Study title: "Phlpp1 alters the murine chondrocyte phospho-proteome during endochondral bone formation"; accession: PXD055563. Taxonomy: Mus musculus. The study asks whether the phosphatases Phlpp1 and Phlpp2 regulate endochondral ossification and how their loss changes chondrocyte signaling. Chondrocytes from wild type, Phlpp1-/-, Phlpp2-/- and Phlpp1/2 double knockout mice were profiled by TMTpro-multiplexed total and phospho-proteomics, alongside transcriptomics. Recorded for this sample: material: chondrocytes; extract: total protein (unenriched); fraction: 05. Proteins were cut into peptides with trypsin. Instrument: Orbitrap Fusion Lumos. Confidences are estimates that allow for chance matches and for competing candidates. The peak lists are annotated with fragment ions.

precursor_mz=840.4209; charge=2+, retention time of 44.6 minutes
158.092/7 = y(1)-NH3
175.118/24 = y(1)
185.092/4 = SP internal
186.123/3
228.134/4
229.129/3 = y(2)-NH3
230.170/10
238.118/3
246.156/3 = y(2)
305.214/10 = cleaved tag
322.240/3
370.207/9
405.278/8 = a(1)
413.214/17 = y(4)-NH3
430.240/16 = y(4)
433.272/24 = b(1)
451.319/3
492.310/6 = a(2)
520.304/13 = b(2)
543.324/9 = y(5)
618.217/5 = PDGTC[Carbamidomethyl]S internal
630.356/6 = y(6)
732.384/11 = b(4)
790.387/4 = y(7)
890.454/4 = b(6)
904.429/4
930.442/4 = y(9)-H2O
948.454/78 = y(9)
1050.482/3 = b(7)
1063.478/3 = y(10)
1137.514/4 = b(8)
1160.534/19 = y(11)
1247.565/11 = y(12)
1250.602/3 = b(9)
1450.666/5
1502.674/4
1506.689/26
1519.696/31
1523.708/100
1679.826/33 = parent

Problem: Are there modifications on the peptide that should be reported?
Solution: Yes - a TMTpro tag on the N-terminus and carbamidomethylation on C7.

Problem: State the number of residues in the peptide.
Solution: The peptide has 13 residues.

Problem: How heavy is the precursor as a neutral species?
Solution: The m/z less the proton mass (1.00728), all multiplied by 2, is 1678.827 Da.

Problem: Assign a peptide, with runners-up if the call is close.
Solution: [TMTpro]-QSPDGTC[Carbamidomethyl]SLPSAR
How sure: 0.99

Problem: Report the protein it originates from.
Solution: Leucyl-cystinyl aminopeptidase (Lnpep, Q8C129), residues 97 to 109.

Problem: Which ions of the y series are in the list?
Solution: y1, y2, y4, y5, y6, y7, y9, y10, y11 and y12.

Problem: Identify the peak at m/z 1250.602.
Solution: Assignment for m/z 1250.602: b(9), i.e. the first 9 residues (QSPDGTCSL), charge 1+.

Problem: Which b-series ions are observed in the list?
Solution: b1, b2, b4, b6, b7, b8 and b9.